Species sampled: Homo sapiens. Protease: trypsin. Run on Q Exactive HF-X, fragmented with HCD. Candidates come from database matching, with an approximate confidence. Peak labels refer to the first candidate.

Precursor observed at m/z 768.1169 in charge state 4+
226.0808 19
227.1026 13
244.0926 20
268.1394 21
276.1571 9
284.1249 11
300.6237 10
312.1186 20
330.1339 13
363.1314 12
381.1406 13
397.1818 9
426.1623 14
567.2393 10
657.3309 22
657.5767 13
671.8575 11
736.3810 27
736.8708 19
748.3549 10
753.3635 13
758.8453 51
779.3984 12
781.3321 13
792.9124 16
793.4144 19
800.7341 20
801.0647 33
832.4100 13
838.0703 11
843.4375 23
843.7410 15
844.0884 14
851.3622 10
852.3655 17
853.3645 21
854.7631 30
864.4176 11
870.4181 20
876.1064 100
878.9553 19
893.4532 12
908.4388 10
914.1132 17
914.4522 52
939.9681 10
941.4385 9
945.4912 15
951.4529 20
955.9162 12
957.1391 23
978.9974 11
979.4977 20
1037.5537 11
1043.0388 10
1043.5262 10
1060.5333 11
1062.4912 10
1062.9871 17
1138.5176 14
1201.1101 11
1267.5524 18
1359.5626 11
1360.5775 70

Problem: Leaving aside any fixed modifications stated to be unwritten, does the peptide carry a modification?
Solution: Yes. The peptide carries the following: oxidation on M23.

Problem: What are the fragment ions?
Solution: y2 = 276.1571; y6 = 748.3549; y11^2 = 671.8575; y12^2 = 736.3810; y13^2 = 792.9124; y14^2 = 843.4375; y15^2 = 878.9553; y17^2 = 978.9974; y18^2 = 1043.0388; y21^3 = 800.7341; y22^3 = 843.7410; y23^3 = 876.1064; y24^3 = 914.1132; y25^3 = 957.1391; b3 = 330.1339; b3-H2O = 312.1186; b4-H2O = 426.1623; internal PEG = 284.1249; y13^2 isotope = 793.4144; y21^3 isotope = 801.0647; y24^3 isotope = 914.4522; y17^2 isotope = 979.4977

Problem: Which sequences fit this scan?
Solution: EAENPEGEEKEAATLEVERPLPM(ox)EVEK, near certain, 99%

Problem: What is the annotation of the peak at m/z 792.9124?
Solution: m/z 792.9124 is y13^2: the last 13 residues (LEVERPLPMEVEK), charge 2+.

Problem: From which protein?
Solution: Hepatoma-derived growth factor (HDGF, P51858), residues 171 to 197.

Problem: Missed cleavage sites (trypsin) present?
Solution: 1, C-terminal to K10.

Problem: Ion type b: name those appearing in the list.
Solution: b3.